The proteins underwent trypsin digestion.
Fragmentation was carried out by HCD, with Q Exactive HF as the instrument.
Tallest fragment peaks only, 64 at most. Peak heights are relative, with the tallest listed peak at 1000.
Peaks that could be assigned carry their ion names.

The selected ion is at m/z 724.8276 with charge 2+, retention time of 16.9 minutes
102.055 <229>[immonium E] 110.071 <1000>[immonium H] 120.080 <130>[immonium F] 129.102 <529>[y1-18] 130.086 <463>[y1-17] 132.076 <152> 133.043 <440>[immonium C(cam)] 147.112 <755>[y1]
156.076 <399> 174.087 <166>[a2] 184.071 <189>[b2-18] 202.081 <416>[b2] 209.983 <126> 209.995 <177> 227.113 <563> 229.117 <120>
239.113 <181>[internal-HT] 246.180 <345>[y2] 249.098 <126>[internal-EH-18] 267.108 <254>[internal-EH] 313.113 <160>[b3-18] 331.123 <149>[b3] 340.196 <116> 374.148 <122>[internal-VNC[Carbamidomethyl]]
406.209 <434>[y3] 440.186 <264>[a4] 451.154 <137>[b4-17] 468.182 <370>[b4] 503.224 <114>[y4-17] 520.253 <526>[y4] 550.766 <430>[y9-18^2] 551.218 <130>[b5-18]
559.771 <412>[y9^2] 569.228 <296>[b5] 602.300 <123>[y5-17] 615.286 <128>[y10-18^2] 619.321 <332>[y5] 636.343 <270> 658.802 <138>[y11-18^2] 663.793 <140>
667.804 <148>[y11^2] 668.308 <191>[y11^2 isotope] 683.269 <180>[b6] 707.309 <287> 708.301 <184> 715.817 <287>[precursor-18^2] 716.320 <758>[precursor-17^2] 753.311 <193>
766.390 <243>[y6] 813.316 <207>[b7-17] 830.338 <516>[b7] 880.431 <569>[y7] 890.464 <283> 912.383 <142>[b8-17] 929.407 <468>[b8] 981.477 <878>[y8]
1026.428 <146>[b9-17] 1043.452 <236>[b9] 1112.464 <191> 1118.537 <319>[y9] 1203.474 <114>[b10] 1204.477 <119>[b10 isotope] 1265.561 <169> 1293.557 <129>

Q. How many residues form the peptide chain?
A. Residue count: 12.

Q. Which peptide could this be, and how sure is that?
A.
1) NSEHTNFVNC[Carbamidomethyl]VK 90%